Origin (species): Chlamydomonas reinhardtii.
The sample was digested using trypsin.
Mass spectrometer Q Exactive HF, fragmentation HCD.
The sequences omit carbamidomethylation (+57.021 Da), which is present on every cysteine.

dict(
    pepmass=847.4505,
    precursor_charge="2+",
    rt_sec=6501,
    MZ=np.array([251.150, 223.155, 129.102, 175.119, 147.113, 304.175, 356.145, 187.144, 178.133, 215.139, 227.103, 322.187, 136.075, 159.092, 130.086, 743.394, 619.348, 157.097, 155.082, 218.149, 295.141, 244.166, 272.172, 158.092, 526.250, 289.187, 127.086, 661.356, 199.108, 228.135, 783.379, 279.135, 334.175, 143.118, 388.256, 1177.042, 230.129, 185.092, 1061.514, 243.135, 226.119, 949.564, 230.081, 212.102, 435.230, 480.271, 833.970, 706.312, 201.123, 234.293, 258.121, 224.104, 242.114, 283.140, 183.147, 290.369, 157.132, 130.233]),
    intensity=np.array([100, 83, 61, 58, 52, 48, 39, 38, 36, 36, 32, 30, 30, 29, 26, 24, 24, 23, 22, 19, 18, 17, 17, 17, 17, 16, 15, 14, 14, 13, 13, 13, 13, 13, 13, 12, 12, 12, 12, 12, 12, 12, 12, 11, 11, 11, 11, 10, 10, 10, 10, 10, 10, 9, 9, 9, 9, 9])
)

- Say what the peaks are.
  129.102 [y1-H2O]; 130.086 [y1-NH3]; 147.113 [y1]; 159.092 [immonium W]; 201.123 [y2-NH3]; 218.149 [y2]; 223.155 [a2]; 251.150 [b2]; 289.187 [y3]; 304.175 [b3-H2O]; 322.187 [b3]; 356.145 [int. PEE]; 388.256 [y4]; 526.250 [int. PEEVA]; 743.394 [y7]

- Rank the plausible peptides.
  HLAWQTLTPEEVAAK (0.99)

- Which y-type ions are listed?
  y1, y2, y3, y4 and y7.

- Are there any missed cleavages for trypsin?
  Zero.

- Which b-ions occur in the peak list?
  b2 and b3.

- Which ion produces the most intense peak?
  The peak at m/z 251.150 is b2: the first 2 residues (HL), charge 1+.